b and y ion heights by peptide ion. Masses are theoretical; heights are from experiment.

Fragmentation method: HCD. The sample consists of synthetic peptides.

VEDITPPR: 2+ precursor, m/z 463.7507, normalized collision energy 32
175.119	7	y1
229.118	29	b2
272.172	3	y2
344.145	30	b3
369.224	45	y3
457.229	1	b4
470.272	48	y4
583.356	30	y5
698.383	100	y6
827.426	30	y7

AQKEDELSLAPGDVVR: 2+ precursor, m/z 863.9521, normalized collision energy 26
200.103	8	b2
373.256	8	y3
457.241	8	b4
572.267	8	b5
642.357	100	y6
701.310	17	b6
713.394	50	y7
764.404	42	y14++
814.394	17	b7
826.478	25	y8
901.426	8	b8
913.510	58	y9
1014.510	17	b9
1026.594	25	y10
1085.547	33	b10
1155.637	8	y11
1270.664	17	y12
1399.706	17	y13

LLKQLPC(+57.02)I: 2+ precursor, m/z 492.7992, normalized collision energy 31
132.102	18	y1
227.175	17	b2
292.133	37	y2
347.237	5	b6++
355.270	6	b3
389.185	100	y3
427.252	2	b7++
483.329	29	b4
502.269	12	y4
596.413	39	b5
693.466	5	b6
758.423	63	y6
853.496	7	b7
871.507	20	y7

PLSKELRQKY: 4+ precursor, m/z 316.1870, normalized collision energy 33
182.081	65	y1
211.144	53	b2
298.176	33	b3
310.176	9	y2
322.191	15	y7+++
351.201	5	y8+++
354.214	15	y5++
418.735	14	y6++
482.782	15	y7++
594.336	22	y4
707.420	53	y5
836.462	100	y6